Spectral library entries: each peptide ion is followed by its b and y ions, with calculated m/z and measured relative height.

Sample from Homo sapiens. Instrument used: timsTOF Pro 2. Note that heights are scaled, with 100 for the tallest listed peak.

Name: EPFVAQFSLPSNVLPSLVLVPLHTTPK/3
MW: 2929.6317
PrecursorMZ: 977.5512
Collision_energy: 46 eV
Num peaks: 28
244.166 62 y2
345.213 44 y3
374.171 58 b3
397.232 66 y7++
473.239 52 b4
544.277 40 b5
583.320 28 y5
609.384 68 y11++
672.335 29 b6
701.427 100 y13++
793.457 90 y7
819.404 60 b7
892.525 47 y8
906.436 26 b8
956.567 78 y18++
1005.609 54 y9
1019.520 57 b9
1056.625 49 y20++
1104.678 51 y10
1130.159 100 y21++
1203.604 22 b11
1217.762 48 y11
1229.707 34 y23++
1304.794 87 y12
1317.647 59 b12
1401.846 34 y13
1416.716 52 b13
1529.800 40 b14

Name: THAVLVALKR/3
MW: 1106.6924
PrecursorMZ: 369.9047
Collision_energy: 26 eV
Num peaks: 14
239.114 17 b2
293.705 12 y5++
303.214 12 y2
310.151 14 b3
350.247 9 y6++
409.219 38 b4
416.298 10 y3
487.335 100 y4
522.303 21 b5
586.404 14 y5
621.372 8 b6
699.488 21 y6
798.556 5 y7
869.593 10 y8

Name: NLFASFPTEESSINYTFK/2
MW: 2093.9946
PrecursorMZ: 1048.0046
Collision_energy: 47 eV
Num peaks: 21
228.134 66 b2
375.203 61 b3
395.229 48 y3
446.240 23 b4
533.272 46 b5
558.292 42 y4
672.335 100 y5
680.340 72 b6
777.393 12 b7
785.419 25 y6
872.451 26 y7
878.441 14 b8
959.483 24 y8
1007.483 26 b9
1088.526 25 y9
1136.526 19 b10
1217.568 5 y10
1318.616 32 y11
1415.669 26 y12
1562.737 21 y13
1649.769 21 y14

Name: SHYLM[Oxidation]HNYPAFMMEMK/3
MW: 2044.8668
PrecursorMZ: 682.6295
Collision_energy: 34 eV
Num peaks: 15
388.162 86 b3
492.721 91 y8++
531.727 100 b8++
580.253 26 b9++
648.281 68 b5
669.277 35 y5
689.306 59 b11++
699.804 55 y11++
773.321 54 y12++
829.864 70 y13++
884.868 67 b14++
887.382 47 y7
899.383 16 b7
984.435 25 y8
1062.446 37 b8

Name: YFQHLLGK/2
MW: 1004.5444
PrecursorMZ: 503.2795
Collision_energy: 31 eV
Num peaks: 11
311.139 37 b2
317.218 94 y3
430.302 49 y4
439.198 28 b3
567.361 87 y5
576.257 61 b4
689.341 100 b5
695.420 18 y6
802.425 30 b6
842.488 59 y7
859.446 66 b7

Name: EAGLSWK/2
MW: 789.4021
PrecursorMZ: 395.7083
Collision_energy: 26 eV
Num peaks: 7
147.113 3 y1
333.192 33 y2
420.224 100 y3
533.308 24 y4
590.330 74 y5
644.304 3 b6
661.367 53 y6

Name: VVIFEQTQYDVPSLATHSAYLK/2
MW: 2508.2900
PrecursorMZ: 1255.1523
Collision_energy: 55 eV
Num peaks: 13
423.260 64 y3
459.297 47 b4
581.329 64 y5
716.398 40 b6
718.388 9 y6
817.445 53 b7
819.436 78 y7
890.473 83 y8
945.504 100 b8
1108.567 26 b9
1187.642 60 y11
1223.594 24 b10
1322.663 25 b11

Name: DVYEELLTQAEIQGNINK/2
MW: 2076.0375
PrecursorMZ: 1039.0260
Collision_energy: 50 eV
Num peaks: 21
261.156 71 y2
378.166 70 b3
488.283 42 y4
507.209 100 b4
545.304 85 y5
636.251 55 b5
673.363 64 y6
749.335 96 b6
786.447 27 y7
862.419 67 b7
915.489 40 y8
963.467 42 b8
986.527 96 y9
1091.526 53 b9
1114.585 31 y10
1162.563 41 b10
1215.633 53 y11
1291.605 52 b11
1328.717 58 y12
1441.801 33 y13
1570.844 15 y14

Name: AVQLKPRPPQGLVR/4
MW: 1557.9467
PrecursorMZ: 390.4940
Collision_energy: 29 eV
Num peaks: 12
274.187 20 y2
383.732 27 y7++
387.271 42 y3
444.293 22 y4
510.309 100 y9++
540.350 28 b5
572.352 25 y5
574.357 42 y10++
630.899 37 y11++
669.404 18 y6
694.928 25 y12++
766.457 36 y7

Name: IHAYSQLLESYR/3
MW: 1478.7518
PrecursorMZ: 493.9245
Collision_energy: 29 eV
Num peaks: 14
251.150 24 b2
322.187 37 b3
338.182 22 y2
425.214 61 y3
485.251 28 b4
554.257 97 y4
572.283 49 b5
653.327 14 b11++
667.341 84 y5
700.341 100 b6
780.425 37 y6
813.425 37 b7
908.484 25 y7
926.509 16 b8

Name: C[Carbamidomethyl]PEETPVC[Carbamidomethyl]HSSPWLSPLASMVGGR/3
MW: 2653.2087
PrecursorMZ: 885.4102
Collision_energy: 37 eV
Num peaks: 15
487.758 99 y10++
617.224 30 b5
642.753 100 b11++
685.866 61 y13++
784.319 50 b13++
790.424 48 y8
813.345 59 b7
884.377 83 b15++
887.477 9 y9
974.509 35 y10
1087.593 62 y11
1134.549 43 y21++
1183.534 43 b21++
1199.070 64 y22++
1370.725 45 y13

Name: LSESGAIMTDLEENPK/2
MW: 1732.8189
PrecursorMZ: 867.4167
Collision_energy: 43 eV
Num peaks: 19
244.166 32 y2
358.208 57 y3
474.219 23 b5
487.251 39 y4
545.257 100 b6
616.294 40 y5
658.341 87 b7
729.378 61 y6
789.381 75 b8
844.405 56 y7
890.429 39 b9
945.452 44 y8
1005.456 48 b10
1076.493 83 y9
1189.577 39 y10
1260.614 12 y11
1317.635 42 y12
1376.625 5 b13
1404.667 43 y13